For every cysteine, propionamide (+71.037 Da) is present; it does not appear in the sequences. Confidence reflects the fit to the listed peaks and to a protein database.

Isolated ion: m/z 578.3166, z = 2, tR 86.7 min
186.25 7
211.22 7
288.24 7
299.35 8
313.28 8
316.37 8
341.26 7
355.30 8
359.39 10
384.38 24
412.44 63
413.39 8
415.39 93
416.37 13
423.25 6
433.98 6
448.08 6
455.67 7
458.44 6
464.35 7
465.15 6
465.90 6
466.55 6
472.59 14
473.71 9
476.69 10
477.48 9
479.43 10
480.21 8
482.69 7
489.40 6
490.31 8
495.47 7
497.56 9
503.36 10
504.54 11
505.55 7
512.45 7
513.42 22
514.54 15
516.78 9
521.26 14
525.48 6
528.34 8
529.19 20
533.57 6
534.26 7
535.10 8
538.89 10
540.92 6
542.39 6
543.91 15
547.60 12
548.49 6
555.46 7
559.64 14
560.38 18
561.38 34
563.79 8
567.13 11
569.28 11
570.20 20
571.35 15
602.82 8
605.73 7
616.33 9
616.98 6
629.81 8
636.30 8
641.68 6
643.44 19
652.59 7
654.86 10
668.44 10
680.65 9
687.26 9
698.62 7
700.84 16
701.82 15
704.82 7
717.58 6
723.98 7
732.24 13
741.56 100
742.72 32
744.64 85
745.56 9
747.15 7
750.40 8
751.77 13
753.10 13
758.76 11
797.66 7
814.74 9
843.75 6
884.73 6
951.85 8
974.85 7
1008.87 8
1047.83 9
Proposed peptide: GIAAVTDIPLGE
How sure: 99%
Molecular formula: C51H86N12O18
Theoretical neutral mass: 1154.6183 Da
Organism: Homo sapiens
Residues the ladder does not order: G1-A4, P9-E12
Peak labels:
741.56	b8
415.39	y4
744.64	y7
412.44	b5
742.72	b8 isotope
384.38	a5
513.42	b6
643.44	y6
416.37	y4 isotope
745.56	y7 isotope
528.34	y5
413.39	b5 isotope
313.28	b4
495.47	b6-H2O

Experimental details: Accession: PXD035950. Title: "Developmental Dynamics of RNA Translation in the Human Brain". organism=Homo sapiens. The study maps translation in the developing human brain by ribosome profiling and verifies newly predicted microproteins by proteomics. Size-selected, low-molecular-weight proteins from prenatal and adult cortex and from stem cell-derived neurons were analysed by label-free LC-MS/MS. The sample: material: neurons. enzyme=trypsin. Instrument = LTQ Orbitrap Velos; fragmentation = CID. Fragments were measured at unit resolution, so match them within 0.5 m/z.